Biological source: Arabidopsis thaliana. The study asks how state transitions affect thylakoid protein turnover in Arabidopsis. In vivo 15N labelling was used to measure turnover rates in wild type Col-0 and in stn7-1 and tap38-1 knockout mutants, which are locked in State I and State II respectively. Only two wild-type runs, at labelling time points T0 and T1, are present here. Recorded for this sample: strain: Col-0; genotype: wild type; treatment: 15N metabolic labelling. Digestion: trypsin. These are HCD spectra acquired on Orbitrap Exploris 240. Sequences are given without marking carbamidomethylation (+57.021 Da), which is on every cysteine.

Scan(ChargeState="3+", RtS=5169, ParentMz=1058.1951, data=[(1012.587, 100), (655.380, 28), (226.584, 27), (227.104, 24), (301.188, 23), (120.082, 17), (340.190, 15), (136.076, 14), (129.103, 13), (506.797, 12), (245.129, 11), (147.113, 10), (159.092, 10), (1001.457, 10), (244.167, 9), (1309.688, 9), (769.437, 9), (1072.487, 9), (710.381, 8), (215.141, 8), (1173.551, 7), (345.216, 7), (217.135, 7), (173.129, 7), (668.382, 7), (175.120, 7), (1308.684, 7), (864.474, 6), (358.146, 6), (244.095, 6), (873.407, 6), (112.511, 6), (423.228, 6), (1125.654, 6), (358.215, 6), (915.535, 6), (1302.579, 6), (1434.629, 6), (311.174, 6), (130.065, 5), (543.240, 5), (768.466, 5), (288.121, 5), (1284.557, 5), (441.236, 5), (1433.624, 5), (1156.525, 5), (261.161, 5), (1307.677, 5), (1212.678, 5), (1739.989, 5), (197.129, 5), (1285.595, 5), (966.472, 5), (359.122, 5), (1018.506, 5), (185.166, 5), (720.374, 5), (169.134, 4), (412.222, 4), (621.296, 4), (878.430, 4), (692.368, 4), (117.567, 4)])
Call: AINEDSELEATEMPEITSSIPFLPNVTPK (99%)
Calculated monoisotopic mass: 3171.5533 Da
Mass error: +3.2 ppm
Backbone bonds with an ion: 13 of 28
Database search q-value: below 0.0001
Residues the ladder does not order: A1-D5, S6-E9, P14-I20, P24-V26
Identified fragments: y9 1012.587 | y6 655.380 | internal-PE 227.104 | imm F 120.082 | internal-PEI 340.190 | y1-H2O 129.103 | y9++ 506.797 | internal-PF 245.129 | y1 147.113 | b9 1001.457 | y2 244.167 | b10 1072.487 | internal-IT 215.141 | b11 1173.551 | y3 345.216 | internal-PF-CO 217.135 | internal-PFLPNV 668.382 | internal-EMP 358.146 | internal-NE 244.095 | internal-IPF 358.215 | y8 915.535 | b12 1302.579 | b13 isotope 1434.629 | internal-PNV 311.174 | b5 543.240 | y7 768.466 | b12-H2O 1284.557 | internal-PEIT 441.236 | b13 1433.624 | internal-FL 261.161 | y16 1739.989 | internal-IT-H2O 197.129 | internal-NED 359.122 | internal-PNVT 412.222